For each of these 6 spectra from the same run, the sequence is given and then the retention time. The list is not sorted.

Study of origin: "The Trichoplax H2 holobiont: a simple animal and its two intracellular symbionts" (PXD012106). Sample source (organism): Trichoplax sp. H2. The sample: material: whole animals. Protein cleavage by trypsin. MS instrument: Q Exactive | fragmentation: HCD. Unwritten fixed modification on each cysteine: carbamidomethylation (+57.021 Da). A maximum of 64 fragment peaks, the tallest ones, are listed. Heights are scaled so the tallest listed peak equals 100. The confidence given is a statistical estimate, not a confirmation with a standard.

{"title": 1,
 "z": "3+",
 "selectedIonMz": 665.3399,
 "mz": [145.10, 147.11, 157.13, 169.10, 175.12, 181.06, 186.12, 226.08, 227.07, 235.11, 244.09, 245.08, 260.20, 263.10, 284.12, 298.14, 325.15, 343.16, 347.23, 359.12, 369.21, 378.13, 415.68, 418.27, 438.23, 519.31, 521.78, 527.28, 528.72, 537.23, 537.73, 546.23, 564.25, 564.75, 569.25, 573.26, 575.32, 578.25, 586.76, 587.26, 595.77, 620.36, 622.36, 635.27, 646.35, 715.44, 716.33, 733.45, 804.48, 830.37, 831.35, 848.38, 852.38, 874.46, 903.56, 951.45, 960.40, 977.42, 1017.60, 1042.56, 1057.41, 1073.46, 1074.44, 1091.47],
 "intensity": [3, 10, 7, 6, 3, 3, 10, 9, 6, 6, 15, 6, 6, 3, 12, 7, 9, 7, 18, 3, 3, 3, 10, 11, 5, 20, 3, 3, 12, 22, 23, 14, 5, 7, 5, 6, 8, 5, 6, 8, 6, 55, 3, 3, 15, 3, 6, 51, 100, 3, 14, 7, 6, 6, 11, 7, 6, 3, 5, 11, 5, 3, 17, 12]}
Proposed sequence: QDVKDFDENVALTTASLK, probability 99%
Matched peaks:
y1	147.11
b2-H2O	226.08
b2-NH3	227.07
DF-CO internal	235.11
b2	244.09
DE internal	245.08
y2	260.20
DF internal	263.10
b3-H2O	325.15
b3	343.16
y3	347.23
DEN internal	359.12
DFD internal	378.13
b7-H2O^2+	415.68
y4	418.27
y5	519.31
b9-H2O^2+	537.23
b9-NH3^2+	537.73
b9^2+	546.23
b5-NH3	569.25
b10-H2O^2+	586.76
b10-NH3^2+	587.26
b10^2+	595.77
y6	620.36
y7-H2O	715.44
b6-NH3	716.33
y7	733.45
y8	804.48
b7-H2O	830.37
b7-NH3	831.35
b7	848.38
y9	903.56
b8-NH3	960.40
b8	977.42
y10	1017.60
b9-H2O	1073.46
b9-NH3	1074.44
b9	1091.47
Eluted at 363.1 min

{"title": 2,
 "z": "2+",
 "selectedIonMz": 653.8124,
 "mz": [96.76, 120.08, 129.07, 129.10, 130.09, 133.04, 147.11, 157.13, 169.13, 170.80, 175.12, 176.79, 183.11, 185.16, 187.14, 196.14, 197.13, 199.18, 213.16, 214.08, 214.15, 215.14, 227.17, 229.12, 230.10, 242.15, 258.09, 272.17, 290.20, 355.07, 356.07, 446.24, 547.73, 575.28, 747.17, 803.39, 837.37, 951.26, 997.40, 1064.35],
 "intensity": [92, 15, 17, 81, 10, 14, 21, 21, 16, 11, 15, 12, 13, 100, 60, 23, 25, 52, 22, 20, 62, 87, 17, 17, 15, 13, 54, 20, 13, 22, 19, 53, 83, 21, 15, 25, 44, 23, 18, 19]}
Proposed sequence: VLPCFDEPAMK, probability 99%
Matched peaks:
immonium F	120.08
y1-H2O	129.10
y1-NH3	130.09
immonium C(cam)	133.04
y1	147.11
a2	185.16
b2	213.16
y4	446.24
y9^2+	547.73
y5	575.28
y7	837.37
y8	997.40
Eluted at 336.7 min

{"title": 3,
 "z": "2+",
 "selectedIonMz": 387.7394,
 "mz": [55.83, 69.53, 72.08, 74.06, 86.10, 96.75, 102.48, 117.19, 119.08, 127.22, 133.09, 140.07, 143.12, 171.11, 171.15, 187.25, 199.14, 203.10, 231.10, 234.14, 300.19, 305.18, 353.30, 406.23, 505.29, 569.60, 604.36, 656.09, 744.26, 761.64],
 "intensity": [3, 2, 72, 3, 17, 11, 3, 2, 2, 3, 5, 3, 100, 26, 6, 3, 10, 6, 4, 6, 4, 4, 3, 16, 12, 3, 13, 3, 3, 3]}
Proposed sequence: AVVVTASK, probability 99%
Matched peaks:
immonium V	72.08
immonium T	74.06
a2	143.12
b2	171.11
VV-CO internal	171.15
VV internal	199.14
y2	234.14
VVT internal	300.19
y3	305.18
y4	406.23
y5	505.29
y6	604.36
Eluted at 200.8 min

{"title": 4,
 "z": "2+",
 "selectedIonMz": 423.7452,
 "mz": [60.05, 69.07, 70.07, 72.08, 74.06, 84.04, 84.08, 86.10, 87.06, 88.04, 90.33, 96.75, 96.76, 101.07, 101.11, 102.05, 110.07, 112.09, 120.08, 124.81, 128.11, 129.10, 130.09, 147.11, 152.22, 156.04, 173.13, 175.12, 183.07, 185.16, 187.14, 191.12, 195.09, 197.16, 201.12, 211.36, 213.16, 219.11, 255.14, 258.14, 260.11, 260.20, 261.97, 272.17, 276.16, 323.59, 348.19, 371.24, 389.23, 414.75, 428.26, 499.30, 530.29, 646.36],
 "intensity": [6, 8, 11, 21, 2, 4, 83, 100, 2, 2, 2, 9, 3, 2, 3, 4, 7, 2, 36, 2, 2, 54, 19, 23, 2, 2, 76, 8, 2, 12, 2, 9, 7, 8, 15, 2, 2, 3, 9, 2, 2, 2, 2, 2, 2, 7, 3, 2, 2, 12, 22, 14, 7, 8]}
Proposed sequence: SIFAGVPR, probability 99%
Matched peaks:
a1	60.05
immonium P	70.07
immonium V	72.08
immonium L/I	86.10
immonium R-NH3	112.09
immonium F	120.08
a2	173.13
y1	175.12
FA-CO internal	191.12
b2	201.12
FA internal	219.11
y2-NH3	255.14
y2	272.17
b3	348.19
y3	371.24
y4	428.26
y5	499.30
y6	646.36
Eluted at 338.0 min

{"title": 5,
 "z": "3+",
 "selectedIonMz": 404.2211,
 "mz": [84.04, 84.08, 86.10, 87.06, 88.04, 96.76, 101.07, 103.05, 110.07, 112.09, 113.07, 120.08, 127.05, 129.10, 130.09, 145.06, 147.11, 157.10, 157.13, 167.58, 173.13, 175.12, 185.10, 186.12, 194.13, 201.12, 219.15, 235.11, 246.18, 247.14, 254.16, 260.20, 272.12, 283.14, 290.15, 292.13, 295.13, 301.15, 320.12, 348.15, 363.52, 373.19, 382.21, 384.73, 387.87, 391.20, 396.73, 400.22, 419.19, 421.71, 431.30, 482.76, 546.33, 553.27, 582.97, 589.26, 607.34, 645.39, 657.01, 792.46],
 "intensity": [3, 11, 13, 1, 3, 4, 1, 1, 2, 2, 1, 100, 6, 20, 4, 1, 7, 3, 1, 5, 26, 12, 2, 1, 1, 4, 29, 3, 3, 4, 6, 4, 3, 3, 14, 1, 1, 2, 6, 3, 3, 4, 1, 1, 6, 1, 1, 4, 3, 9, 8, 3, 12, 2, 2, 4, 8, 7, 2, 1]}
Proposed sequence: FVGDFVDGKVK, probability 99%
Matched peaks:
immonium K-NH3	84.08
immonium D	88.04
immonium F	120.08
y1-H2O	129.10
y1-NH3	130.09
y1	147.11
VG internal	157.10
GK internal	186.12
a2	219.15
y2	246.18
b2	247.14
VGD internal	272.12
DGK internal	301.15
GDF internal	320.12
a4	391.20
y7^2+	396.73
VDGK internal	400.22
b4	419.19
y4	431.30
y9^2+	482.76
y5	546.33
y6	645.39
y7	792.46
Eluted at 357.9 min

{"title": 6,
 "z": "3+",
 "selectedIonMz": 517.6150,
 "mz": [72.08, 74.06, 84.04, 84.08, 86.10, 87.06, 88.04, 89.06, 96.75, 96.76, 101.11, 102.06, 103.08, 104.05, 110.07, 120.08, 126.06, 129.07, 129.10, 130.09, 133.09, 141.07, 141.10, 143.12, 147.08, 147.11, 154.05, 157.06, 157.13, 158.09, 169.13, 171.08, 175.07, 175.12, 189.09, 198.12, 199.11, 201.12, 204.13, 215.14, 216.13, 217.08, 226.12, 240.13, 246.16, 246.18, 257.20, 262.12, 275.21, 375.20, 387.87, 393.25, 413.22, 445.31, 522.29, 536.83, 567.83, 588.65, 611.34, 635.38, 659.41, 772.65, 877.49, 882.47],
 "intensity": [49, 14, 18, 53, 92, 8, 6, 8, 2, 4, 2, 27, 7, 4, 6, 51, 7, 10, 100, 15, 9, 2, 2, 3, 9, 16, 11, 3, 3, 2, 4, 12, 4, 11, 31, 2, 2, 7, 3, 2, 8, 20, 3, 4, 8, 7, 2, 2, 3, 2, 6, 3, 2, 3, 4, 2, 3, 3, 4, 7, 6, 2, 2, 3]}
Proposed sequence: SEISKEEIIEFVK, probability 99%
Matched peaks:
immonium V	72.08
y1^2+	74.06
immonium E-H2O	84.04
immonium K-NH3	84.08
immonium L/I	86.10
immonium K	101.11
immonium E	102.06
immonium F	120.08
y1-H2O	129.10
y1-NH3	130.09
y1	147.11
a2	189.09
SK-H2O internal	198.12
IS internal	201.12
SK internal	216.13
b2	217.08
y2	246.18
y3	393.25
y4	522.29
y9^2+	567.83
y10^2+	611.34
y5	635.38
y7	877.49
Eluted at 378.9 min